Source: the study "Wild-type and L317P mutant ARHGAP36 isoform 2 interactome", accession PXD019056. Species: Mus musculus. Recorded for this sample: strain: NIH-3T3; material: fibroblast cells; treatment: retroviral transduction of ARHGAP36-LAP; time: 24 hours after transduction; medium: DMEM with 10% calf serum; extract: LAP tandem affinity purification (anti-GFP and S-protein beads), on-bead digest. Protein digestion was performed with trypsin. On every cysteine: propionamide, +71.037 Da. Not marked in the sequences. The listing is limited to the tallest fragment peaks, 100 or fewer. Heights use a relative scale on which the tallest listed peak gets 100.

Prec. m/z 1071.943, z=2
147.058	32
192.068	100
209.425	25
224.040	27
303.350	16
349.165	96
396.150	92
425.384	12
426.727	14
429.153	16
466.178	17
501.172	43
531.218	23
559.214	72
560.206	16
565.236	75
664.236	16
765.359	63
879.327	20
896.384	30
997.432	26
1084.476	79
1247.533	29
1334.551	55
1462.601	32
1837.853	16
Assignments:
| m/z | ion |
|---|---|
| 349.165 | y2 |
| 501.172 | b4-17 |
| 565.236 | y4 |
| 664.236 | b5-17 |
| 765.359 | y6 |
| 879.327 | b7-17 |
| 896.384 | y7 |
| 997.432 | y8 |
| 1084.476 | y9 |
| 1247.533 | y10 |
| 1334.551 | y11 |
| 1462.601 | y12 |
Suggested sequence: QTNCYQSYSTMSITDCR (prob. 99%)
Molecular formula: C86H135N25O33S3; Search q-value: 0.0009; Protein's organism: Bos taurus; Neutral mass: 2141.871 Da; Cleavage: one end was not made by the enzyme; Order not fixed by the main ion series: Q1-Y5, S12-I13, T14-D15, C16-R17